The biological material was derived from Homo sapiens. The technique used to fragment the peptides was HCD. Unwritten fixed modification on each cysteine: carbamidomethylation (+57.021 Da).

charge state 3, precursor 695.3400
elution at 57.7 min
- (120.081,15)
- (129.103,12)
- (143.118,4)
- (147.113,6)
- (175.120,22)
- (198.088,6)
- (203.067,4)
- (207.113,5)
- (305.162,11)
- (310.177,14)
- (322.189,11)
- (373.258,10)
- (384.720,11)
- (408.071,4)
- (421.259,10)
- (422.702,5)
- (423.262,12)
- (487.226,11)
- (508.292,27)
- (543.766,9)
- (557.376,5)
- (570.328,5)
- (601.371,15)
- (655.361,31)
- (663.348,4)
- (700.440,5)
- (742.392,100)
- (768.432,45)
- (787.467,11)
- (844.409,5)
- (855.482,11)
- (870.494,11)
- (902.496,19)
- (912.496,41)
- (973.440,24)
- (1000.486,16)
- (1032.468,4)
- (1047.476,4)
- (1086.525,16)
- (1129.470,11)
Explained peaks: 742.392 [y(6)], 912.496 [y(8)], 655.361 [y(5)], 508.292 [y(4)], 175.120 [y(1)], 120.081 [immonium F], 305.162 [y(2)-NH3], 855.482 [y(7)], 322.189 [y(2)], 421.259 [y(3)]
Best candidate: [Carbamyl]-EGPNIVCKACGLSFSVFR [90%]
Modifications: carbamylation on the N-terminus
Calculated mass: 2082.9979 Da
Intensity explained: 47%
Backbone bonds with an ion: 8 of 17
Protein: E3 ubiquitin-protein ligase RNF34 (RNF34, Q969K3)
Protein positions: 56-73
Organism: Homo sapiens
Precursor neutral mass: 2082.998 Da
Residues the ladder does not order: E1-C10